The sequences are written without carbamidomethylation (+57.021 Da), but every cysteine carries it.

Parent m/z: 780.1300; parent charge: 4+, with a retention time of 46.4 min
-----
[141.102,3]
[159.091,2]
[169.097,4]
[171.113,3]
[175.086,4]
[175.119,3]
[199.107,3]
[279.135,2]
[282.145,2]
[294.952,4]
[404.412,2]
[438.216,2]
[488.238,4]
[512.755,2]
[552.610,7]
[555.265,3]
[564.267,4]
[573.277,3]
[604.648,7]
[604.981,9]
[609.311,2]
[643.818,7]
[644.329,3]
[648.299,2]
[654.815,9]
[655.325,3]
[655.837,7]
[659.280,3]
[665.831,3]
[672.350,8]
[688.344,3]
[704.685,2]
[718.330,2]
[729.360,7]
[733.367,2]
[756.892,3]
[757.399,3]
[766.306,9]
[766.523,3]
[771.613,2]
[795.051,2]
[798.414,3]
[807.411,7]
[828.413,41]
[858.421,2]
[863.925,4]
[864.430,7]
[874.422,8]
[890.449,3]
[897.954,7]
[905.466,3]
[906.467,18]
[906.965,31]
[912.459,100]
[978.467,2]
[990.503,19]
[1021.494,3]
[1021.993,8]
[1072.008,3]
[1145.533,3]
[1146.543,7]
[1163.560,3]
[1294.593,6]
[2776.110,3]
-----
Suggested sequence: RLAEM[Oxidation]AWTTSMPAPTTTTPEEEERPLR 90%
Modifications: oxidation on M5
Explained intensity: 51%
Neutral mass: 3116.491 Da
Interpreted peaks: 141.102 -> internal PA-CO; 159.091 -> imm(W); 169.097 -> internal PA; 171.113 -> internal PT-CO; 175.119 -> y1; 199.107 -> internal PT; 488.238 -> b8++; 552.610 -> y14+++; 573.277 -> b10-H2O++; 688.344 -> b6; 729.360 -> y12++; 828.413 -> y14++; 863.925 -> y15++; 864.430 -> y15++ 13C; 874.422 -> b7; 912.459 -> y16++; 1021.494 -> y18++; 1021.993 -> b19-H2O++; 1072.008 -> y19++; 1145.533 -> b10-H2O; 1163.560 -> b10; 1294.593 -> b11

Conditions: Organism of origin: Homo sapiens. The digestion used trypsin. Tandem mass spectra were obtained by HCD.